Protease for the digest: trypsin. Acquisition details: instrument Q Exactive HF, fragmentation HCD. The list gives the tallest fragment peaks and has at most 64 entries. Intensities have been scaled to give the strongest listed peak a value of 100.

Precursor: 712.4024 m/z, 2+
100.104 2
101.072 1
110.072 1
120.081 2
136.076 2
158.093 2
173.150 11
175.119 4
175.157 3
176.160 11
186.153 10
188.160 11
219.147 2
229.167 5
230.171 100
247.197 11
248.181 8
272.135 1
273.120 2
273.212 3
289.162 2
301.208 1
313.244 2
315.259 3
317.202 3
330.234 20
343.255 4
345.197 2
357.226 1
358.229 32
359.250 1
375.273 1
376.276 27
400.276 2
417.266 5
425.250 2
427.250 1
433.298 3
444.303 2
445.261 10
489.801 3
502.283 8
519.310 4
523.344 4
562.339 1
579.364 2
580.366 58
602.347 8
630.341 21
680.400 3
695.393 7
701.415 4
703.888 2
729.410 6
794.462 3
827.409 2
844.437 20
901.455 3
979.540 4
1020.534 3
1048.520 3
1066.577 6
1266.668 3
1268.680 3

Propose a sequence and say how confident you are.
[TMT6plex]-QSGQVDGFK[TMT6plex] 99%

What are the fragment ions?
376.276 is y1 +K[TMT6plex] | 523.344 is y2 +F | 580.366 is y3 +G | 695.393 is y4 +D | 794.462 is y5 +V | 979.540 is y7 +GQ | 1066.577 is y8 +S | 358.229 is b1 +[TMT6plex]-Q | 445.261 is b2 +S | 502.283 is b3 +G | 630.341 is b4 +Q | 729.410 is b5 +V | 844.437 is b6 +D | 901.455 is b7 +G | 1048.520 is b8 +F | 359.250 is y1-17 | 427.250 is b2-18 | 827.409 is b6-17 | 330.234 is a1 | 417.266 is a2 | 602.347 is a4 | 701.415 is a5 | 1020.534 is a8 | 703.888 is prec-17^2 | 273.120 is internal SGQ | 101.072 is imm(Q) | 120.081 is imm(F) | 230.171 is intact tag